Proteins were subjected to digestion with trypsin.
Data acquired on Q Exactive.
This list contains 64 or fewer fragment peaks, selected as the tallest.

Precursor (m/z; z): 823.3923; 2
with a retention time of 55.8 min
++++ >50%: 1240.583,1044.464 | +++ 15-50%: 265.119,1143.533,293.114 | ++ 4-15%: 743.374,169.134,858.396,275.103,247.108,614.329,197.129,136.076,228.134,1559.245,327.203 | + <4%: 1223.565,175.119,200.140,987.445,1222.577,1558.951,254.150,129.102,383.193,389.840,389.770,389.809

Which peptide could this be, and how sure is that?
{"EYIPVGEDEYYLR": "99%"}

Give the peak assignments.
Y immonium 136.076 | PV-CO internal 169.134 | y1 175.119 | PV internal 197.129 | PVG internal 254.150 | a2 265.119 | b2-H2O 275.103 | b2 293.114 | PVGE internal 383.193 | y4 614.329 | y5 743.374 | y6 858.396 | y7 987.445 | y8 1044.464 | y9 1143.533 | y10-H2O 1222.577 | y10-NH3 1223.565 | y10 1240.583

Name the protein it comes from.
DUF4954 family protein (FUT82_06835, A0AAE6ITQ0, Treponema phagedenis), residues 24 to 36; it is shared, with other genes numbering 1.

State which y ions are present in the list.
y1, y4, y5, y6, y7, y8, y9 and y10.

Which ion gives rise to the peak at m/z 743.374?
m/z 743.374 is identified as y5, representing the last 5 residues (EYYLR), charge 1+.

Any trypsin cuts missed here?
No site was missed.